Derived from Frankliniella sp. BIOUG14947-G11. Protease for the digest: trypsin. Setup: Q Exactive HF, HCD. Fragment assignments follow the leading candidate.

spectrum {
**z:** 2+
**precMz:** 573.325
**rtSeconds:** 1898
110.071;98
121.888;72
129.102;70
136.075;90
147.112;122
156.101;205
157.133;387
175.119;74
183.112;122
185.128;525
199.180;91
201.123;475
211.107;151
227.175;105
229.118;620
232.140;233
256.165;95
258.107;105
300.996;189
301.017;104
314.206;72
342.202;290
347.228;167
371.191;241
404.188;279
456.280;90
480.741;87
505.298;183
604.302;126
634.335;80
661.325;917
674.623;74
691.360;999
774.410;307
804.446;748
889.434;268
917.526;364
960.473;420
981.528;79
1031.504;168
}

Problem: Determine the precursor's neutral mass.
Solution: The expression (m/z − 1.00728) × 2 evaluates to 1144.635 Da.

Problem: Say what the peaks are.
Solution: 147.112 = y1, 347.228 = y2, 505.298 = y4, 634.335 = y5, 691.360 = y6, 804.446 = y7, 917.526 = y8, 229.118 = b2, 342.202 = b3, 129.102 = y1-18, 211.107 = b2-18, 981.528 = b9-18, 201.123 = a2, 314.206 = a3, 199.180 = int. IL-28, 227.175 = int. IL

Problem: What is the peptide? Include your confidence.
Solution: EVILGESAK[+72.0211]K (90%)

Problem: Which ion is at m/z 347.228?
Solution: For m/z 347.228, the assignment is y2: the last 2 residues (KK), charge 1+.

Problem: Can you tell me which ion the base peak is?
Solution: The signal at m/z 691.360 corresponds to y6, namely the last 6 residues (GESAKK), charge 1+.

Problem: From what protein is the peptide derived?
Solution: Fatty acid synthase (LOC127751615, A0A9C6X906, Frankliniella occidentalis), residues 2374 to 2383.

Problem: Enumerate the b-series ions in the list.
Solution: b2 and b3.